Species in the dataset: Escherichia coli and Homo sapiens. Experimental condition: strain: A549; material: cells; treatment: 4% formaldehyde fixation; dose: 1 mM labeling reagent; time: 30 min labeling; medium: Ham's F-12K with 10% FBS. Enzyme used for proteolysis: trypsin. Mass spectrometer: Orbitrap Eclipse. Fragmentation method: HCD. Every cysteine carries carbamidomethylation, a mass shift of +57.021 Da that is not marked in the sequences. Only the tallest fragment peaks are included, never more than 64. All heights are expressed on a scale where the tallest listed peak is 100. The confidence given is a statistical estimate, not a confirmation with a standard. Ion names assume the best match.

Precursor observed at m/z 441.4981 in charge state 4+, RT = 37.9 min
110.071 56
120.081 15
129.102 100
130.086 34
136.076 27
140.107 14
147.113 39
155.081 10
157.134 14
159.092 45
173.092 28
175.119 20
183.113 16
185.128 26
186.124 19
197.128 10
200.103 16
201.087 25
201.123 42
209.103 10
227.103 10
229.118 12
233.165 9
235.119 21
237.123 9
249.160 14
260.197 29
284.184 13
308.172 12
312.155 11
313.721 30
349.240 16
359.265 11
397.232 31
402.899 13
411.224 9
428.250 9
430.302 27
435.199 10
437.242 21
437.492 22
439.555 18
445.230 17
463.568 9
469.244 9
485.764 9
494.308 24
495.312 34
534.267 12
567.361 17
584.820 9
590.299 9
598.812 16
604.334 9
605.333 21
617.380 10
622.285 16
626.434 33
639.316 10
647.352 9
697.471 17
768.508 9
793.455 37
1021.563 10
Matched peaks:
  147.113 y1 +K
  260.197 y2 +L
  359.265 y3 +V
  430.302 y4 +A
  567.361 y5 +H
  284.184 y5++
  793.455 y7 +PE
  397.232 y7++
  1021.563 y9 +DL
  402.899 y11+++ +GK
  428.250 b4
  485.764 b9++
  598.812 b11++ +PE
  445.230 b12+++ +H
  129.102 y1-H2O
  130.086 y1-NH3
  183.113 b2-NH3
  312.155 b3-NH3
  411.224 b4-NH3
  590.299 b11-NH3++
  437.242 prec-NH3++++
  308.172 int(HAV)
  435.199 int(PEHA)
  534.267 int(PEHAV)
  647.352 int(PEHAVL)
  110.071 imm. H
  437.492 prec-NH3++++ 13C
Best candidate: KAEVEGKDLPEHAVLK
ID confidence: 99%
Next best: none in contention
Theoretical neutral mass: 1761.9625 Da; Mass error: +0.5 ppm; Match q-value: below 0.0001; Protein: Heterogeneous nuclear ribonucleoprotein U (HNRNPU, Q00839); Protein positions: 620-635; Organism: Homo sapiens; Precursor neutral mass: 1761.963 Da